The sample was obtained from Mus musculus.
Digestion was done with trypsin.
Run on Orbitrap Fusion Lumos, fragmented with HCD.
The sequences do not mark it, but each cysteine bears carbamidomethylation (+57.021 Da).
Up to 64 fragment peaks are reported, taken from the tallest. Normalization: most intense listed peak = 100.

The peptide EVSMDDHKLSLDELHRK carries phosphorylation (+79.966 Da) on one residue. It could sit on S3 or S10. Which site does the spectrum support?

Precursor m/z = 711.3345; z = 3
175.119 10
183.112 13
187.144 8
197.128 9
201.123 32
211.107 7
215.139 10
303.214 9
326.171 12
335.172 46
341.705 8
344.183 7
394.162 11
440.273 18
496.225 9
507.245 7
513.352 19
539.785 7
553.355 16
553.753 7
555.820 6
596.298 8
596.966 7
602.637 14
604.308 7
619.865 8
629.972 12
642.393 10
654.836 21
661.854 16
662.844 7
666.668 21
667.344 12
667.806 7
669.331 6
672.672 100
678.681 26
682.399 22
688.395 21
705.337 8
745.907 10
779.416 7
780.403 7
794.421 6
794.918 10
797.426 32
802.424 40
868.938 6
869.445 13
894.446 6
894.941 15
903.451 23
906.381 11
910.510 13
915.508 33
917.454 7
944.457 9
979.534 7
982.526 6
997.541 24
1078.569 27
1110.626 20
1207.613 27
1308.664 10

A fit to y11^2 at 688.395, y8 at 997.541 and y9 at 1110.626 is obtained with S3 and not with S10. The modification sits at S3, so the peptide is EVS[Phospho]MDDHKLSLDELHRK.

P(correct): 0.99
Annotation: {"797.426": "y6", "201.123": "a2", "997.541": "y8", "903.451": "y15-H3PO4^2", "682.399": "y5", "688.395": "y11^2", "1110.626": "y9", "440.273": "y3", "553.355": "y4", "910.510": "y7", "869.445": "y14^2+i", "906.381": "b15-H2O^2", "745.907": "y12^2", "794.918": "y13-H2O^2+i", "303.214": "y2", "944.457": "b16-H3PO4^2", "619.865": "y10^2", "341.705": "y5^2", "779.416": "y6-H2O", "979.534": "y8-H2O", "780.403": "y6-NH3", "211.107": "b2-H2O", "555.820": "y9^2", "868.938": "y14^2", "794.421": "y13-H2O^2"}
Probable co-eluting peptide: ITEYLCEPLRK/2 at m/z 711.38, with b2 215.139, b3 344.183, b4 507.245, y4 513.352, y5 642.393, y6 802.424, y7 915.508, y8 1078.569, y9 1207.613, y10 1308.664